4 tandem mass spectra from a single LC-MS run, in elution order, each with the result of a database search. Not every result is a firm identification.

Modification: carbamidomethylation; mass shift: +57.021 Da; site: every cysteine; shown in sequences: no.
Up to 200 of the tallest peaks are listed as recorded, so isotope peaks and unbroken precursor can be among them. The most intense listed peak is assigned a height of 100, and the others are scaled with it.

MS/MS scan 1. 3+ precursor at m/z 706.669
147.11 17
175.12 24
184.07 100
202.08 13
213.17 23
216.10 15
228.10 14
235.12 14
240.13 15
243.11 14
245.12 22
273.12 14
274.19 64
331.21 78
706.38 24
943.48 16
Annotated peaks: 184.07 b3-H2O | 331.21 y3 | 274.19 y2 | 175.12 y1 | 245.12 a4 | 273.12 b4 | 202.08 b3
Candidate peptides:
1. GSGAASLQGM(ox)APVREDEDGVR - 70%
2. GSGATSLQGMAPVREDDDGVR - 20%
Different peptides fit this precursor.
Precursor neutral mass: 2116.985 Da

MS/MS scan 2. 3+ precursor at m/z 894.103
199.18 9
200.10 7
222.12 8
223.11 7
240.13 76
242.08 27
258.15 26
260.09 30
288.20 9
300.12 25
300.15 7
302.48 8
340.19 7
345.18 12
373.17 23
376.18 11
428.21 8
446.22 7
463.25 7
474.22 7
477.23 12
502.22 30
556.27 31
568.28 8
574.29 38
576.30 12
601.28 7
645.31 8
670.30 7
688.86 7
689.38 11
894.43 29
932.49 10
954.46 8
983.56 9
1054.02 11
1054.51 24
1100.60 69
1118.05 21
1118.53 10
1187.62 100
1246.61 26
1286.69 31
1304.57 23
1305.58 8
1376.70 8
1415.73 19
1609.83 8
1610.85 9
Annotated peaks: 574.29 b5 | 556.27 b5-H2O | 1246.61 y20^2 | 300.12 b3-H2O | 1054.51 y17^2 M+1 | 1304.57 b11 | 1118.05 y18^2 | 1054.02 y17^2 | 645.31 b6 | 428.21 b4-H2O | 1305.58 b11 M+1 | 1376.70 y11 | 568.28 y4 | 954.46 y15^2 | 446.22 b4 | 688.86 y11^2
Candidate peptides:
1. STEKQAQTWEDLPAEIRETYER - 90%
Elemental formula: C115H178N32O42
Calculated mass: 2679.2776 Da
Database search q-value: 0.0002
Precursor neutral mass: 2679.287 Da

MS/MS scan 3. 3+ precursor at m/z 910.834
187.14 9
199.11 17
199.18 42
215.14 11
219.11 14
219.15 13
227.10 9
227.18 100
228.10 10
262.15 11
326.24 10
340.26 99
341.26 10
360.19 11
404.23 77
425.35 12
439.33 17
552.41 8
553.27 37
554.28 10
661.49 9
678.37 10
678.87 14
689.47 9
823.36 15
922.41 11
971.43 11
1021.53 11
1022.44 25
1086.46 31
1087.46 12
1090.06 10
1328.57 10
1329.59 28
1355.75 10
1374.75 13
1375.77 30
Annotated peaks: 227.18 b2 | 340.26 b3 | 404.23 y4 | 199.18 a2 | 1375.77 b13 M+1 | 439.33 internal-LLIV | 678.87 y12^2 M+1 | 1374.75 b13 | 341.26 b3 M+1 | 678.37 y12^2 | 326.24 internal-LIV | 689.47 b6 | 552.41 b5
Candidate peptides:
1. ILLIVHGTESPVDVRLPEEIDGATR via the M+1 peak - 90%
Elemental formula: C120H201N33O39
Calculated mass: 2728.4759 Da
Precursor neutral mass: 2729.480 Da (M+1 peak)

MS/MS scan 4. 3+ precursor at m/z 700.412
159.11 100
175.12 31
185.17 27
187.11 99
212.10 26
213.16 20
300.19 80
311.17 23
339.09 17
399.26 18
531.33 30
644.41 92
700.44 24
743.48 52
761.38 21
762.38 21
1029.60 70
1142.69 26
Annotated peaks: 159.11 a2 | 187.11 b2 | 644.41 y6 | 300.19 b3 | 1029.60 y10 | 743.48 y7 | 175.12 y1 | 531.33 y5 | 185.17 internal-VL-CO | 212.10 internal-PN | 1142.69 y11 | 311.17 internal-PNV | 213.16 internal-VL | 399.26 b4
Candidate peptides:
1. SVLVFTPNVLSAQVLAATLR - 90%
Elemental formula: C96H163N25O27
Calculated mass: 2098.2150 Da
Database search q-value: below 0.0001
Precursor neutral mass: 2098.214 Da

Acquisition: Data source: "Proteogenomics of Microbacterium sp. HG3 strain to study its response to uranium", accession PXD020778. The material is from Microbacterium sp. Recorded for this sample: strain: HG3. enzyme=trypsin. Analysis was carried out on Q Exactive HF.